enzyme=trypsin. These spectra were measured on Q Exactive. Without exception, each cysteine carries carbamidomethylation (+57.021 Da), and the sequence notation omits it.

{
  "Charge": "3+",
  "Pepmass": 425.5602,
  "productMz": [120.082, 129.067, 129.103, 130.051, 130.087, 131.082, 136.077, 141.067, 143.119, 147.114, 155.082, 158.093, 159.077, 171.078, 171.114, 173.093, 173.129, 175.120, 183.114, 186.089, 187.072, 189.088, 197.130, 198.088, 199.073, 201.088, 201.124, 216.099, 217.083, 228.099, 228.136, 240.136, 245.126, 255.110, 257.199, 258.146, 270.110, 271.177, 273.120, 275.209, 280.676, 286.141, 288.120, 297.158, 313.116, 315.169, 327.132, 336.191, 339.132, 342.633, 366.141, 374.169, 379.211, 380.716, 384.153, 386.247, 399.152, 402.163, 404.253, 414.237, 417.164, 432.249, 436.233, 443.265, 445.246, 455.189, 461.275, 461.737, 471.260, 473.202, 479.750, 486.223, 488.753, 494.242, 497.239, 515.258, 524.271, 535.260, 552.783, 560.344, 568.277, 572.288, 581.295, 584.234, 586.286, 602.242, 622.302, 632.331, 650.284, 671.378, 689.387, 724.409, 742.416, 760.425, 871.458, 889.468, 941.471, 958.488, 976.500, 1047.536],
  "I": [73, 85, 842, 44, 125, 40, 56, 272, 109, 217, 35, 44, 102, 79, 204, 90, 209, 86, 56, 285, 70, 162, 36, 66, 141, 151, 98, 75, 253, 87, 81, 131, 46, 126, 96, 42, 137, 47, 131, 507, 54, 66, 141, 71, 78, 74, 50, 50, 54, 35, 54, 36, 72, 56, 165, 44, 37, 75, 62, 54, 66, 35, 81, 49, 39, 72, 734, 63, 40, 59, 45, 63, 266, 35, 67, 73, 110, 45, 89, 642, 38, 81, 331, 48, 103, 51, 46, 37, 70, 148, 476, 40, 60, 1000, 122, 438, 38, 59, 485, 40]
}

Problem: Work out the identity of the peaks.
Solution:
147.114	y1
275.209	y2
404.253	y3
461.275	y4
560.344	y5
280.676	y5++
689.387	y6
760.425	y7
380.716	y7++
889.468	y8
976.500	y9
488.753	y9++
1047.536	y10
524.271	y10++
552.783	y11++
581.295	y12++
171.114	b2
228.136	b3
586.286	b7
129.103	y1-H2O
130.087	y1-NH3
257.199	y2-H2O
443.265	y4-H2O
671.378	y6-H2O
336.191	y6-H2O++
742.416	y7-H2O
871.458	y8-H2O
436.233	y8-H2O++
958.488	y9-H2O
479.750	y9-H2O++
572.288	y12-H2O++
497.239	b6-H2O
568.277	b7-H2O
143.119	a2
129.067	int GA
131.082	int AS-CO
141.067	int AS-H2O
159.077	int AS
173.093	int EA-CO
186.089	int GGA
187.072	int GE
189.088	int SE-CO
198.088	int GAS-H2O
199.073	int SE-H2O
201.088	int EA
216.099	int GAS
217.083	int SE
240.136	int EK-H2O
258.146	int EK
270.110	int ASE-H2O
273.120	int GGAS
286.141	int EVG
288.120	int ASE
297.158	int GEK-H2O
315.169	int GEK
414.237	int VGEK
417.164	int SEAE

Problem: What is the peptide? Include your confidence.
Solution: IGGASEAEVGEKK (confident, 99%)

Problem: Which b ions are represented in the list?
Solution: b2, b3 and b7.

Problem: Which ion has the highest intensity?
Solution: m/z 760.425 is y7: the last 7 residues (AEVGEKK), charge 1+.

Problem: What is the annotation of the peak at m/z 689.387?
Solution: m/z 689.387, ion y6, the last 6 residues (EVGEKK), charge 1+.